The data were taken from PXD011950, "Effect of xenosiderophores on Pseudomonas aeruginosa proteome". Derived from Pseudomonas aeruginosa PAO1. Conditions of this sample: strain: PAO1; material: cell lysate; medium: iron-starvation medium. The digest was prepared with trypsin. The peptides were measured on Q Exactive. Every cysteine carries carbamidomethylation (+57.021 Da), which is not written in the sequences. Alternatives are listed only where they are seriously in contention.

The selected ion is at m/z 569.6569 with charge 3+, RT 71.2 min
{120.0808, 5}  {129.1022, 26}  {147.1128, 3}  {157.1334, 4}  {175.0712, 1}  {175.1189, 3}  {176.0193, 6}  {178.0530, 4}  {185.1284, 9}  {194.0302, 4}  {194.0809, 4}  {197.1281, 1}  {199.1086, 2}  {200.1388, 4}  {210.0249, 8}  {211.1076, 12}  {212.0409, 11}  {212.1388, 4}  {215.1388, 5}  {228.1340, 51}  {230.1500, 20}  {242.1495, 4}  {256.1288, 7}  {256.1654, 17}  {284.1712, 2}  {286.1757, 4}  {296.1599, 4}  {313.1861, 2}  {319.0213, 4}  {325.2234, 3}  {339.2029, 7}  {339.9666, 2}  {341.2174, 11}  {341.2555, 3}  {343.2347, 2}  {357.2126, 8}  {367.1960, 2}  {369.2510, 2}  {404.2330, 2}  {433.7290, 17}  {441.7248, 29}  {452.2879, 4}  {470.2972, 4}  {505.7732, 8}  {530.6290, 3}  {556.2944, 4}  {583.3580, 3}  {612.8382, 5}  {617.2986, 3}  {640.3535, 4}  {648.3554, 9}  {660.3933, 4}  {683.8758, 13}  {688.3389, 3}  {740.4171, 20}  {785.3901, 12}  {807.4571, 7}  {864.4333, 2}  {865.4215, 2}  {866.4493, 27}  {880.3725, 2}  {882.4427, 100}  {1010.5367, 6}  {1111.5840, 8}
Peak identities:
- 175.1189: y1
- 617.2986: y7
- 688.3389: y8
- 785.3901: y9
- 882.4427: y10
- 441.7248: y10^2+
- 1010.5367: y11
- 505.7732: y11^2+
- 1111.5840: y12
- 556.2944: y12^2+
- 612.8382: y13^2+
- 648.3554: y14^2+
- 683.8758: y15^2+
- 740.4171: y16^2+
- 228.1340: b2
- 341.2174: b3
- 864.4333: y10-18
- 865.4215: y10-17
- 211.1076: b2-17
- 200.1388: a2
- 157.1334: int LA-28
- 185.1284: int LA
- 197.1281: int LT-18
- 212.1388: int TK-18
- 215.1388: int LT
- 230.1500: int TK
- 242.1495: int QL
- 256.1288: int PAS
- 256.1654: int LAA
- 286.1757: int ALT
- 313.1861: int QLA
- 325.2234: int LTK-18
- 343.2347: int LTK
- 357.2126: int AALT
- 369.2510: int LAAL
Proposed peptide: VQLAALTKPPASGGSGPR (secure)
Modified residues: none
Chemical formula: C74H127N23O23
Bond coverage: 11 of 17
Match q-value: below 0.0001
From protein: Positive alginate biosynthesis regulatory protein (algR, P26275)
Species: Pseudomonas aeruginosa
Measured neutral mass: 1705.949 Da
Order not fixed by the main ion series: V1-Q2, S12-P17